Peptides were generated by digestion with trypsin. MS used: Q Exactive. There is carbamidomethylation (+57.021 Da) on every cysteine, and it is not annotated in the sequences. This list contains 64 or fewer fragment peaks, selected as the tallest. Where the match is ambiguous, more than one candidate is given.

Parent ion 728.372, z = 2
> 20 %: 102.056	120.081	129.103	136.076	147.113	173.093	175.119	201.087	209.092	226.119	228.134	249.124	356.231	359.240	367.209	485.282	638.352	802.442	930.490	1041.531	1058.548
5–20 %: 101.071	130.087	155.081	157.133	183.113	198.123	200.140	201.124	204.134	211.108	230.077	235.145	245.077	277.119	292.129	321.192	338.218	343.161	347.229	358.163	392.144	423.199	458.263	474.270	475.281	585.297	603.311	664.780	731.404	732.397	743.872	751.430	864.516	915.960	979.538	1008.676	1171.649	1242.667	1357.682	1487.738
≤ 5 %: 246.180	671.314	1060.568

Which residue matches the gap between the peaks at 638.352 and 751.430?
Here the gap is 113.078, a match for leucine or isoleucine (L/I) with its residue mass of 113.084.

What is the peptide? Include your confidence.
AEFEDLLYQTVK (0.99)

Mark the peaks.
129.10 → y1-18
120.08 → immonium F
201.09 → b2
136.08 → immonium Y
173.09 → a2
638.35 → y5
147.11 → y1
102.06 → immonium E
367.21 → y6-18^2
101.07 → immonium Q
392.14 → FED internal
751.43 → y6
130.09 → y1-17
475.28 → y4
347.23 → y3
979.54 → y8
864.52 → y7
458.26 → y4-17
246.18 → y2
Probable co-eluting peptide: NKLNDLEDALQQAKEDLAR (3+, m/z 728.71): y1 175.12, b3 356.23, y3 359.24, b5 585.30, y5 603.31, y6 731.40, y7 802.44